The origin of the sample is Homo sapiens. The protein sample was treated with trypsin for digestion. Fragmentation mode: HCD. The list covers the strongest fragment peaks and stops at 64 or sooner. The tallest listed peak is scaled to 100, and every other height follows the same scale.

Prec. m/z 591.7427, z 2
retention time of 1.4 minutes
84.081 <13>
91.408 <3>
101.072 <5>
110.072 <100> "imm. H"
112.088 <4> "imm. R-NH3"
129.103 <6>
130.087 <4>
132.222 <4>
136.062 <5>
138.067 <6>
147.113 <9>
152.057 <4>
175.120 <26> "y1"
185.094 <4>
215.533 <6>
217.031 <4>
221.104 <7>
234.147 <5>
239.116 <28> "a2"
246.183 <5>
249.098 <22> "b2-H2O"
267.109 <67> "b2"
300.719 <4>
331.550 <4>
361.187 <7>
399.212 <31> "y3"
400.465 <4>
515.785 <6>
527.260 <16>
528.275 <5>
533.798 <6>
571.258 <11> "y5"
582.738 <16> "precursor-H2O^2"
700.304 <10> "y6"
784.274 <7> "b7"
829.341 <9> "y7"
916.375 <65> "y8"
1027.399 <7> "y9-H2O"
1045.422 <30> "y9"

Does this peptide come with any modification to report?
No.

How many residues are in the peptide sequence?
Residues: 10.

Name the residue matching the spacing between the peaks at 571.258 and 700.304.
Between the peaks lies a gap of 129.046, matching glutamate (E), for which the residue mass is 129.043.

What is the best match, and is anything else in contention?
HESEEGDSHR
Match probability: 99%

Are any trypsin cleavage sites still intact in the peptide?
Zero.

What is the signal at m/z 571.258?
The ion at m/z 571.258 is y5, corresponding to the last 5 residues (GDSHR), charge 1+.